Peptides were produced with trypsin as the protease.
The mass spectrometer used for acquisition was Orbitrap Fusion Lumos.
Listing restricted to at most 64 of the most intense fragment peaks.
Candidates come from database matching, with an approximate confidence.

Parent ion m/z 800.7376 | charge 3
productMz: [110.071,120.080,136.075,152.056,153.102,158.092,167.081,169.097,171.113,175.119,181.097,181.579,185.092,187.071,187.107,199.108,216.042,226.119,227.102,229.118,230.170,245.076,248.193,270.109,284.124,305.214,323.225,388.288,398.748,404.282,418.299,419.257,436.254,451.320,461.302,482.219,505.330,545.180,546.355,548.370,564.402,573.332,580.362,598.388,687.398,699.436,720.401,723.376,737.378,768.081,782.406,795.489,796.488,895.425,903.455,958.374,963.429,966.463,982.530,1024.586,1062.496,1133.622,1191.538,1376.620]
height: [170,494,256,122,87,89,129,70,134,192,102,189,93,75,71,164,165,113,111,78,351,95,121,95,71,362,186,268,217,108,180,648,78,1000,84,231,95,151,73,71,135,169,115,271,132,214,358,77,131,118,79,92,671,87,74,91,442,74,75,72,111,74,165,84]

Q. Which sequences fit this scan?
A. (tmtpro)-NPGFY(ph)VEANPMPTFK(tmtpro)
Confidence in the match: 99%
Other candidates: none close

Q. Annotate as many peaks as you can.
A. {"120.080": "imm. F", "136.075": "imm. Y", "171.113": "internal PT-CO", "181.097": "internal PT-H2O", "199.108": "internal PT", "216.042": "imm. Y(ph)", "229.118": "internal VE", "305.214": "cleaved tag", "398.748": "y4++", "419.257": "b1", "451.320": "y1", "545.180": "internal PGFY(ph)", "573.332": "b3", "598.388": "y2", "699.436": "y3", "720.401": "b4", "768.081": "precursor-H3PO4+++", "796.488": "y4", "963.429": "b5", "1024.586": "y6", "1062.496": "b6", "1191.538": "b7", "1376.620": "b9"}

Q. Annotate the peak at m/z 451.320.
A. Ion: y1. m/z: 451.320. Corresponds to the last residue (K), charge 1+.

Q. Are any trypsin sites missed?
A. Zero.

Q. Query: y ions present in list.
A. y1, y2, y3, y4 and y6.

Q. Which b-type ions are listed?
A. b1, b3, b4, b5, b6, b7 and b9.